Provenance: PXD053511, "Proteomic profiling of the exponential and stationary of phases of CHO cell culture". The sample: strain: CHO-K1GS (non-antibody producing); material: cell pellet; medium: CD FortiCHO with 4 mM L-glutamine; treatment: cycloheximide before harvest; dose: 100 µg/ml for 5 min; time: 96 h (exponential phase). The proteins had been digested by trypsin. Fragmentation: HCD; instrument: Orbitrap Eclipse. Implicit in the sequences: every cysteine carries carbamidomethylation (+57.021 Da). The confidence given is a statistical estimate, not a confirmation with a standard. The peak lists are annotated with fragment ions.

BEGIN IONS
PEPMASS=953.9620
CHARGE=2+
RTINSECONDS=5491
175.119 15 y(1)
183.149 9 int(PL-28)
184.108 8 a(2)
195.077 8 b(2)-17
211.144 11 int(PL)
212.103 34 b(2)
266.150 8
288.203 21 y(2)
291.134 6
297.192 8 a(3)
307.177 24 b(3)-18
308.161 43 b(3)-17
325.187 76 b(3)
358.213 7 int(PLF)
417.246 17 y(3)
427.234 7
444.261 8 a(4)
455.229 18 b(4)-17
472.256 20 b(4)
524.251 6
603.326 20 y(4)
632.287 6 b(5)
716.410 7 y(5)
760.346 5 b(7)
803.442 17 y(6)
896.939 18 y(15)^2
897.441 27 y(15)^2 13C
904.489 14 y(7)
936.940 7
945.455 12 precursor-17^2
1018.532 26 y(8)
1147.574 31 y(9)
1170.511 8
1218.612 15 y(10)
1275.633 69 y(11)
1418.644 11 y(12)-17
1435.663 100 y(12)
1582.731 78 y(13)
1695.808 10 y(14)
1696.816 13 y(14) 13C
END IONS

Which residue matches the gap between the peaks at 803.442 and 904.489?
Gap 101.047: threonine (T), residue mass 101.048.

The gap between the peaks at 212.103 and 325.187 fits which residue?
They sit 113.084 apart, and that matches leucine or isoleucine (L/I) (residue mass 113.084).

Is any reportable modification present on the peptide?
None to report.

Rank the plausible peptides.
NPLFCGAENTSLWELR
P(correct): 99%

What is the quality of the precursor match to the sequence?
The deviation from the calculated m/z of 953.9594 is +2.7 ppm.

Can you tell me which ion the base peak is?
The peak at m/z 1435.663 is assigned to y(12), which represents the last 12 residues (CGAENTSLWELR), charge 1+.